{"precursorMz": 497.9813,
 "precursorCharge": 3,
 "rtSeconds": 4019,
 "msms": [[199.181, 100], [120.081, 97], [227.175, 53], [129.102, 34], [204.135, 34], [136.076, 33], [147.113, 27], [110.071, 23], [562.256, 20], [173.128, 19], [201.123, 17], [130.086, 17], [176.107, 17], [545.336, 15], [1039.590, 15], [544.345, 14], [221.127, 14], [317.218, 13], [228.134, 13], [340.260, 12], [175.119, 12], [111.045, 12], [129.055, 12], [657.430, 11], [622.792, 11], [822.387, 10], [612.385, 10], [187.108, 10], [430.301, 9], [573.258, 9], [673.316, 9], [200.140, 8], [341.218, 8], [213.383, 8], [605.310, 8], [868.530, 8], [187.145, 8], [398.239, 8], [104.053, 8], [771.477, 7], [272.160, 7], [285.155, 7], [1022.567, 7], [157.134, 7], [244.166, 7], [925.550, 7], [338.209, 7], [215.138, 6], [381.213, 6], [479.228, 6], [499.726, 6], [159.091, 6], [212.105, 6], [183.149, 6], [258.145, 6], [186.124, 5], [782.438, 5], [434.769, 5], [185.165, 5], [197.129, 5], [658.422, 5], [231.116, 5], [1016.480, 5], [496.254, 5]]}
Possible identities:
* IIIINGPNLNLLGK - firm, 99%
Mods: none
Calculated monoisotopic mass: 1490.9184 Da
Precursor mass error: +2.4 ppm
Share of listed intensity explained: 45%
Precursor neutral mass: 1490.922 Da
Assigned peaks: y1-H2O at 129.102, y1-NH3 at 130.086, y1 at 147.113, y2-H2O at 186.124, y2-NH3 at 187.108, a2 at 199.181, y2 at 204.135, b2 at 227.175, internal ING at 285.155, y3 at 317.218, b3 at 340.260, internal IIN at 341.218, internal IING at 398.239, y4 at 430.301, y8(2+) at 434.769, y5 at 544.345, y6 at 657.430, y7 at 771.477, y8 at 868.530, y9 at 925.550, y10-NH3 at 1022.567, y10 at 1039.590

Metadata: The sample was prepared from Maribacter sp. MAR_2009_72. The proteins had been digested by trypsin. The fragmentation method was HCD, and the measurements were made on Q Exactive HF.